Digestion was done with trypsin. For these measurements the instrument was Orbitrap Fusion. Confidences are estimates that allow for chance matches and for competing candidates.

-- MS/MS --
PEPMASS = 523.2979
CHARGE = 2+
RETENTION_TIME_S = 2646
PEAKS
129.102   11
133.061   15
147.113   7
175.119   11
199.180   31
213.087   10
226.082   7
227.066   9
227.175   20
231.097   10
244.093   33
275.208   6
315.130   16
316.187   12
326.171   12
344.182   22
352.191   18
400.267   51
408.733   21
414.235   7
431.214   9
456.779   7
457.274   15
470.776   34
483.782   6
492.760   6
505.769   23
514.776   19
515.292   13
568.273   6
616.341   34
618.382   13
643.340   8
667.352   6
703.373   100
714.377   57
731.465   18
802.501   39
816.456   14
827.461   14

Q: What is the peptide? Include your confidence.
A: DQALETLKK, probability 99%

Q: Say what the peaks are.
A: 129.102 y1-H2O | 147.113 y1 | 226.082 b2-H2O | 227.066 b2-NH3 | 244.093 b2 | 275.208 y2 | 315.130 b3 | 326.171 LET-H2O internal | 344.182 LET internal | 456.779 y8-H2O^2 | 457.274 y8-NH3^2 | 618.382 y5 | 731.465 y6 | 802.501 y7

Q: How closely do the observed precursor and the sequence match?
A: The theoretical m/z is 523.2980, which gives an error of -0.3 ppm.

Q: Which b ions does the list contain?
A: b2 and b3.

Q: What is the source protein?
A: Hydrolase (ABID13_000081, A0A3E2VFF4, Enterocloster citroniae), residues 8 to 16.